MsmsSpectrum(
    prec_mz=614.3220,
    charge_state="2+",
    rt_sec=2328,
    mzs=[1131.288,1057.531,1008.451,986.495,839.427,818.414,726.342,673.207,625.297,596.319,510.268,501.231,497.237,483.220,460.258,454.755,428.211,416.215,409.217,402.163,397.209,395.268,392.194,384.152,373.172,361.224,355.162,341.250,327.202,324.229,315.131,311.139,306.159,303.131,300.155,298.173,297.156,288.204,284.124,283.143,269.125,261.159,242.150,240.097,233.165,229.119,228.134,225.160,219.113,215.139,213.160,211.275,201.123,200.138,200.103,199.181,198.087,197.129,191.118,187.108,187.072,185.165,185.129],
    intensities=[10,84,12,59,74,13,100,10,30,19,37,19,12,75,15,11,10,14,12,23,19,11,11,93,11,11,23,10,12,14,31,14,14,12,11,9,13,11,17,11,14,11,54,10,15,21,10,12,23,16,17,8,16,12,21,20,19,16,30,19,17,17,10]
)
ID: AVAFITDTAYR 0.99
Precursor error: -0.1 ppm | Matched intensity: 34% | Protein: 6-phosphogluconolactonase (pgl, Q8KBB8) | Order not fixed by the main ion series: A1-V2, A9-R11
Marked peaks: b3 242.15 | y6-NH3^2 355.16 | y3-NH3 392.19 | y3 409.22 | y4 510.27 | y5 625.30 | y6 726.34 | y7 839.43 | y8 986.50 | y9 1057.53

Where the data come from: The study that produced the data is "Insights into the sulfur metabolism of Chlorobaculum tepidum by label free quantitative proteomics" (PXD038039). Species of origin: Chlorobaculum tepidum TLS. Sample details: material: extracellular sulfur globules; time: 40 hours post incubation. The sample was digested using trypsin. Fragmentation used: HCD.